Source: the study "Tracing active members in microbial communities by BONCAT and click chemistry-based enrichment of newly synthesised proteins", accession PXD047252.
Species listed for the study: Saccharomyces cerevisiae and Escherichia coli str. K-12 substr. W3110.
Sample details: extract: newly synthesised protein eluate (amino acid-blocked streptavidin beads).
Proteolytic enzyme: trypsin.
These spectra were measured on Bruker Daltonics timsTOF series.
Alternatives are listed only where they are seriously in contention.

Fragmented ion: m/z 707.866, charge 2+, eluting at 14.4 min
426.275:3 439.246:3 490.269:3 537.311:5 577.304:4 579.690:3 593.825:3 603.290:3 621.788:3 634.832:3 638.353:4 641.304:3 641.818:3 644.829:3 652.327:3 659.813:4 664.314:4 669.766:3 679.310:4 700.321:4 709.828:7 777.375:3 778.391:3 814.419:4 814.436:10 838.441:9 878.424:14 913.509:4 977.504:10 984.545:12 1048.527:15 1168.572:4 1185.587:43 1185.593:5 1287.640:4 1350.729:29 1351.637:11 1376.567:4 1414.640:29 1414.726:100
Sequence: TKHAVTEASPM(+15.99)VK [confident, 99%]
Matched intensity: 46% | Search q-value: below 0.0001 | Source protein: Small ribosomal subunit protein bS6 (rpsF, P0A4D1) | Protein's organism: Escherichia coli | Neutral mass: 1413.717 Da | Order not fixed by the main ion series: T1-K2, E7-A8, P10-K13
Assignments:
- 1414.726: prec
- 1048.527: y(10)
- 878.424: y(8)
- 977.504: y(9)
- 838.441: b(8)
- 537.311: b(5)
- 1185.593: y(11)
- 638.353: b(6)
- 1168.572: y(11)-NH3
- 577.304: y(5)
- 777.375: y(7)
- 490.269: y(4)